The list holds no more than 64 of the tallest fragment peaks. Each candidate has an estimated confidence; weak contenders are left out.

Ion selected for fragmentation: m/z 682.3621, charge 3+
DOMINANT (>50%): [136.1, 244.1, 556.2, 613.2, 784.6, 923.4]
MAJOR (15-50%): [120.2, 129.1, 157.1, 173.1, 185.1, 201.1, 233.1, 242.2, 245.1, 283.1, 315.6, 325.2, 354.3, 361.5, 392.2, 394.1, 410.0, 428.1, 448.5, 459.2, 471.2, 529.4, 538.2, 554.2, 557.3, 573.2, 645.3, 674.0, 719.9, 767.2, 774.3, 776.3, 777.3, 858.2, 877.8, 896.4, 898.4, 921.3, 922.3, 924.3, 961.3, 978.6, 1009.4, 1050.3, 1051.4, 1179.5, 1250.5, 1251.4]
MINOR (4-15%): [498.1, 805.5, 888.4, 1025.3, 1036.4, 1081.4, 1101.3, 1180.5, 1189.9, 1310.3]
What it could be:
1. SLQGADLPNLLFYGPPGTGK | probable, 90%
Monoisotopic mass: 2044.0629 Da; Intensity explained: 38%; Bond coverage: 9 of 19; Order not fixed by the main ion series: S1-L2, Q3-N9, P16-T18, G19-K20
Annotation: imm F 120.2; imm Y 136.1; a2 173.1; b2 201.1; y5 459.2; y6-H2O 538.2; b6-H2O 554.2; y6 556.2; y7 613.2; y8 776.3; y8 13C 777.3; b9 896.4; b18++ 921.3; y9 923.4; y9 13C 924.3; b10 1009.4; y10 1036.4

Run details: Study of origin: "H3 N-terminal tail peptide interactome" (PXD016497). Taxon: Xenopus laevis. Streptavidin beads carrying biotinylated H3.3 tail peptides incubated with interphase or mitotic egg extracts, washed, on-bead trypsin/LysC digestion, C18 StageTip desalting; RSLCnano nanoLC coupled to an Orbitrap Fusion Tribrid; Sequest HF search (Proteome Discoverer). Recorded for this sample: material: egg extract; extract: biotinylated H3.3 N-terminal tail peptide pull-down, streptavidin beads. Digestion of the proteins employed trypsin. Fragmentation was done with HCD. Fragment m/z values are accurate only to about 0.5.